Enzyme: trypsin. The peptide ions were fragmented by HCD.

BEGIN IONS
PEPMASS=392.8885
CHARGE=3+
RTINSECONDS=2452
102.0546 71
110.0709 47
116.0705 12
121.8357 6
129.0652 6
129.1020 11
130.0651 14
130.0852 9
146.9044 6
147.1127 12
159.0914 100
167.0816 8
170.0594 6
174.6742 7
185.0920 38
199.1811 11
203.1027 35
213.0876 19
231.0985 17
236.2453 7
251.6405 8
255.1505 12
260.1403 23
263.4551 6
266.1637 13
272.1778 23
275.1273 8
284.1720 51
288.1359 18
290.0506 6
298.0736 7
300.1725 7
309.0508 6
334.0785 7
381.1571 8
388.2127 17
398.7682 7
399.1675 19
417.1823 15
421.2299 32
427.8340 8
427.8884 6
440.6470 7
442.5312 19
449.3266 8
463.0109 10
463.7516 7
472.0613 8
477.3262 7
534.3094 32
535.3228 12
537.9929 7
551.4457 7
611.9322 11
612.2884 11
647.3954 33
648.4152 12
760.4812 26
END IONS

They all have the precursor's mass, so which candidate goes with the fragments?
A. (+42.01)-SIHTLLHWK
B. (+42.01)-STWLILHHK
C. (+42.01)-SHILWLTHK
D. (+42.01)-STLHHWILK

(+42.01)-STWLILHHK, labeled B.

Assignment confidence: secure, 99%
Labelled peaks: 159.0914 imm. W; 102.0546 a1; 284.1720 y2; 110.0709 imm. H; 203.1027 a2; 647.3954 y5; 534.3094 y4; 421.2299 y3; 760.4812 y6; 260.1403 int. TW-CO; 272.1778 int. WL-CO; 399.1675 b3-H2O; 213.0876 b2-H2O; 288.1359 int. TW; 231.0985 b2; 417.1823 b3; 147.1127 y1; 129.1020 y1-H2O; 130.0852 y1-NH3; 275.1273 int. HH; 300.1725 int. WL